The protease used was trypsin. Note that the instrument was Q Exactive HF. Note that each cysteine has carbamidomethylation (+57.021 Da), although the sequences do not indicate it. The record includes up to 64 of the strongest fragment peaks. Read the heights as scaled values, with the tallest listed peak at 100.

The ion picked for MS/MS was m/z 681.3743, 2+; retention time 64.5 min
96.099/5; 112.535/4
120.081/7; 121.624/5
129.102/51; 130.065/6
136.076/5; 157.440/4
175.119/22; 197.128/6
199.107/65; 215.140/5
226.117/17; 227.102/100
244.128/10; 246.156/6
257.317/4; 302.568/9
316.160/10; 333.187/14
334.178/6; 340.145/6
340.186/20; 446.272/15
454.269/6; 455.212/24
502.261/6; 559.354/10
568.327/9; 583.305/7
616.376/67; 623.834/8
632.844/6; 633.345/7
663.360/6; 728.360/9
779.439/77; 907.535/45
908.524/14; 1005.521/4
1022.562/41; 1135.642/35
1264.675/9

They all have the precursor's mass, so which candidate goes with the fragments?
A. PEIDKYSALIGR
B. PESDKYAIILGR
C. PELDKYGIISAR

Option: C; peptide: PELDKYGIISAR.

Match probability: 99%
Matched peaks: 136.076 immonium Y, 175.119 y1, 199.107 a2, 227.102 b2, 244.128 int. DK, 246.156 y2, 316.160 y3-NH3, 333.187 y3, 334.178 int. YGI, 340.186 b3, 446.272 y4, 454.269 y8^2, 455.212 b4, 559.354 y5, 568.327 y10^2, 583.305 b5, 616.376 y6, 623.834 y11-H2O^2, 632.844 y11^2, 633.345 y11^2 iso1, 728.360 b6-H2O, 779.439 y7, 907.535 y8, 1022.562 y9, 1135.642 y10, 1264.675 y11